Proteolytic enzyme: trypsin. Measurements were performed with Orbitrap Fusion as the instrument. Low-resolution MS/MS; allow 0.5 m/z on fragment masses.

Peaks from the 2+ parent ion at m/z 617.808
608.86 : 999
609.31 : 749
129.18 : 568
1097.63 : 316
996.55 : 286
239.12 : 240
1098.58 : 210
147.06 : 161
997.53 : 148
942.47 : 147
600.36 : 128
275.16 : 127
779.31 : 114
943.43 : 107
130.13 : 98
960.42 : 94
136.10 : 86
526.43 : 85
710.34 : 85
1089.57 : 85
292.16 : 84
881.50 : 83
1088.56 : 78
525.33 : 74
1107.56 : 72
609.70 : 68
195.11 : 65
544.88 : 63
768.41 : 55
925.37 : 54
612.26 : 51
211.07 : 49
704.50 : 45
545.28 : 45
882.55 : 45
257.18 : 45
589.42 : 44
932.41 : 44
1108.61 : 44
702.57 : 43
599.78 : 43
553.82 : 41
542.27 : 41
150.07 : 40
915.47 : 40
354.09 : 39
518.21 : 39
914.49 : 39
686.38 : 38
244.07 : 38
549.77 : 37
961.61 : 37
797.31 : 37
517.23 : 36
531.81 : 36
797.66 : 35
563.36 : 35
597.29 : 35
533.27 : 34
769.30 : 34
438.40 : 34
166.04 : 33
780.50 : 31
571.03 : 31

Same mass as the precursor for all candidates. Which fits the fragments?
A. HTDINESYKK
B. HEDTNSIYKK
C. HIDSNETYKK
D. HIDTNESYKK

It is A, HTDINESYKK. Match counts for b and y ions: 16 for A, 10 for B, 9 for C and 12 for D.

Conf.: secure, 99%
Peaks accounted for:
129.18 → y1-H2O
136.10 → immonium Y
147.06 → y1
211.07 → a2
239.12 → b2
257.18 → y2-H2O
275.16 → y2
354.09 → b3
438.40 → y3
525.33 → y4
563.36 → b5-H2O
608.86 → prec-H2O^2
710.34 → b6
768.41 → y6
769.30 → y6 iso1
779.31 → b7-H2O
780.50 → b7-H2O iso1
797.31 → b7
881.50 → y7
882.55 → y7 iso1
932.41 → a8
942.47 → b8-H2O
960.42 → b8
961.61 → b8 iso1
996.55 → y8
997.53 → y8 iso1
1088.56 → b9
1097.63 → y9
1098.58 → y9 iso1